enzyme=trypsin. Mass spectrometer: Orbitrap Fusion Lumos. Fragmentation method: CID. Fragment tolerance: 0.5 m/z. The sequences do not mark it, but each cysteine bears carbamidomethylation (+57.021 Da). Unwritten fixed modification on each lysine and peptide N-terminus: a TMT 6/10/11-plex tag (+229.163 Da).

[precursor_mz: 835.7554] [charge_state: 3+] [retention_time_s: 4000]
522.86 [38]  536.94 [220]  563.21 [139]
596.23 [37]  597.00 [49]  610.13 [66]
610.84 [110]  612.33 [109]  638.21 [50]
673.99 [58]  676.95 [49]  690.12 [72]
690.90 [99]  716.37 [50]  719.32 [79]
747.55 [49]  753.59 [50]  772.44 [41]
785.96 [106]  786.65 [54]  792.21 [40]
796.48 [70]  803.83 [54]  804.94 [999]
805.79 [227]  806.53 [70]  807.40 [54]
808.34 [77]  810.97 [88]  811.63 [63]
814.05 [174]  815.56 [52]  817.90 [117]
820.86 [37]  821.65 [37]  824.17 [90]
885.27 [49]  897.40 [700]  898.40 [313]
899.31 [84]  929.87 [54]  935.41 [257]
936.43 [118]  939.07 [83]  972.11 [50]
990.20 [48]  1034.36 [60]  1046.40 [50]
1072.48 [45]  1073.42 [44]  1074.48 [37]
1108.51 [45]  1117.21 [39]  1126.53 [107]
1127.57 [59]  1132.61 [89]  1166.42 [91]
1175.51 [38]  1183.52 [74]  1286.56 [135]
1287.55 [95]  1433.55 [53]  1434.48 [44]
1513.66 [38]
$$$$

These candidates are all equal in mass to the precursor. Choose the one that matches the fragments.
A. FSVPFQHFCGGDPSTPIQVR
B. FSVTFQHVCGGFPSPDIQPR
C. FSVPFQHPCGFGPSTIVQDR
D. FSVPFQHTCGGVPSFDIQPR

Answer: A

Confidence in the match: 99%
What each peak is:
536.94,b7++
563.21,b3
612.33,y5
785.96,y14++
804.94,b12++
897.40,y8
898.40,y8 isotope
935.41,b6
936.43,b6 isotope
972.11,y17++
1072.48,b7
1126.53,y11
1127.57,y11 isotope
1166.42,b19++
1286.56,y12
1287.55,y12 isotope
1433.55,y13
1434.48,y13 isotope